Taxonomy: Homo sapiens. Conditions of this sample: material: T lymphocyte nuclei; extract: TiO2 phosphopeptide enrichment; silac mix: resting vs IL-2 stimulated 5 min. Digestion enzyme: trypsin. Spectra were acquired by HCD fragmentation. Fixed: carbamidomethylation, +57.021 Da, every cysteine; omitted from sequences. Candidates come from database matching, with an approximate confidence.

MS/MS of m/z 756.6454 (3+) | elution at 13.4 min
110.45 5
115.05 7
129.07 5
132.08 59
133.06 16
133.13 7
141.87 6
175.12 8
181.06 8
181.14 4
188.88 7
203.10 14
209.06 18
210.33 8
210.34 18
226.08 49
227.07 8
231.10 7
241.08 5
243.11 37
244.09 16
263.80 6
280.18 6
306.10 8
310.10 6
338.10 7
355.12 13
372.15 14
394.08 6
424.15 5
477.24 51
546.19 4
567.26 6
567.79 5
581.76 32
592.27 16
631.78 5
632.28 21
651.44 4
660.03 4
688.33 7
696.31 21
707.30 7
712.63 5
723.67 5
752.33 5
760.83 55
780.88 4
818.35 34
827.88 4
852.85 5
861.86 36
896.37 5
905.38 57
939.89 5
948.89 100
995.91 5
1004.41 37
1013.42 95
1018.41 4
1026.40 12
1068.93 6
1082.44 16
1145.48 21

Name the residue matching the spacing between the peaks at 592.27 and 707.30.
Subtraction gives 115.03, which matches the residue mass of aspartate (D) (115.03).

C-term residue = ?
It is arginine (R).

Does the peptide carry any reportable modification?
No reportable modification.

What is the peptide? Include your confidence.
NQESSSDEQTPSRDDDSQSR
Est. probability: 0.99
Other contenders: none

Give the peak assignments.
- y1, 175.12
- b2-NH3, 226.08
- b2, 243.11
- b3-NH3, 355.12
- b3, 372.15
- y4, 477.24
- y10²⁺, 581.76
- y5, 592.27
- y11²⁺, 632.28
- y12²⁺, 696.31
- y6, 707.30
- y13²⁺, 760.83
- y14²⁺, 818.35
- y15-H2O²⁺, 852.85
- y15²⁺, 861.86
- y16-H2O²⁺, 896.37
- y16²⁺, 905.38
- y17-H2O²⁺, 939.89
- y17²⁺, 948.89
- y18-H2O²⁺, 1004.41
- y18²⁺, 1013.42
- y19-NH3²⁺, 1068.93
- y10-NH3, 1145.48

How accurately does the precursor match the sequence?
m/z (calc) = 756.6463; error = -1.2 ppm.

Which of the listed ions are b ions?
b2 and b3.

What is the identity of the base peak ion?
m/z 948.89: y17²⁺, the last 17 residues (SSSDEQTPSRDDDSQSR), charge 2+.